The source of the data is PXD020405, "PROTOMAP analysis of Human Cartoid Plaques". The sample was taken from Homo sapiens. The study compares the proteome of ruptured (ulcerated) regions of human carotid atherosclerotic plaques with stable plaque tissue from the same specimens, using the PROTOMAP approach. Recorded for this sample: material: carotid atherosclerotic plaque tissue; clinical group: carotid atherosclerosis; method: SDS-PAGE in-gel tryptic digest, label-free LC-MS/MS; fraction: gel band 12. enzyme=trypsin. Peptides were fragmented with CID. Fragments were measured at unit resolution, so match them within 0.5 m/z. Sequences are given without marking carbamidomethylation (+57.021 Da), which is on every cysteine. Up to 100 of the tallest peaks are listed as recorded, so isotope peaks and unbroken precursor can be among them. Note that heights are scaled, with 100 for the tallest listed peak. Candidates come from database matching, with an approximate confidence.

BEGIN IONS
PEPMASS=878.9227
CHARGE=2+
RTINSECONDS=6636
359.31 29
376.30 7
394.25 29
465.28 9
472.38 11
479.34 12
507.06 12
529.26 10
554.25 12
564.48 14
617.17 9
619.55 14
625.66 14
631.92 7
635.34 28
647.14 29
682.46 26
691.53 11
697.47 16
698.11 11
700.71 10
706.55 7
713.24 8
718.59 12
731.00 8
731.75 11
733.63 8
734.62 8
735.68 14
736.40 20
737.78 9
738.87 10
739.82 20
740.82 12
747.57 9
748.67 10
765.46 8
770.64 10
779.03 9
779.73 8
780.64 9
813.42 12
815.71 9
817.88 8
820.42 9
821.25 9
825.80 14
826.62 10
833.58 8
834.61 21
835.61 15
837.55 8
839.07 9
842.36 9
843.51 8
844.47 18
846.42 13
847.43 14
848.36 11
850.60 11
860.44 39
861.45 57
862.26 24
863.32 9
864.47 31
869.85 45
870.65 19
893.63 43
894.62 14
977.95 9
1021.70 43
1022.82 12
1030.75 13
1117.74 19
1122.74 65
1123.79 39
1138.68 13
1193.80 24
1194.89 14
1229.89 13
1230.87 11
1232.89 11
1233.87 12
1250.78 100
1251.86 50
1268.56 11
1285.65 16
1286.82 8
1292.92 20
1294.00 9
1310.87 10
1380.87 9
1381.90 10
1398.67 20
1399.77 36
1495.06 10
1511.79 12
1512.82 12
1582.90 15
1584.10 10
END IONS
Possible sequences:
- DYDIGATQCNFILAR: very strong
Modified residues: only the fixed ones; Elemental formula: C76H117N21O25S; Theoretical neutral mass: 1755.8250 Da; Error: +3.3 ppm; Explained intensity: 49%; Bonds covered: 12 of 14; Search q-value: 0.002; From protein: Adipocyte enhancer-binding protein 1 (AEBP1, Q8IUX7); Organism: Homo sapiens; Measured neutral mass: 1755.831 Da; Order taken from the database: D1-D3
What each peak is:
m/z 359.31: y3
m/z 376.30: b3-18
m/z 394.25: b3
m/z 472.38: y4
m/z 479.34: a4
m/z 564.48: b5
m/z 619.55: y5
m/z 635.34: b6
m/z 682.46: y12^2+
m/z 731.00: y13-18^2+
m/z 733.63: y6
m/z 736.40: b7
m/z 846.42: b8-18
m/z 847.43: b8-17
m/z 864.47: b8
m/z 869.85: precursor-18^2+
m/z 893.63: y7
m/z 894.62: y7 13C
m/z 1021.70: y8
m/z 1022.82: y8 13C
m/z 1122.74: y9
m/z 1123.79: y9 13C
m/z 1138.68: b10
m/z 1193.80: y10
m/z 1194.89: y10 13C
m/z 1250.78: y11
m/z 1251.86: y11 13C
m/z 1268.56: b11-17
m/z 1285.65: b11
m/z 1286.82: b11 13C
m/z 1398.67: b12
m/z 1511.79: b13
m/z 1512.82: b13 13C
m/z 1582.90: b14
m/z 1584.10: b14 13C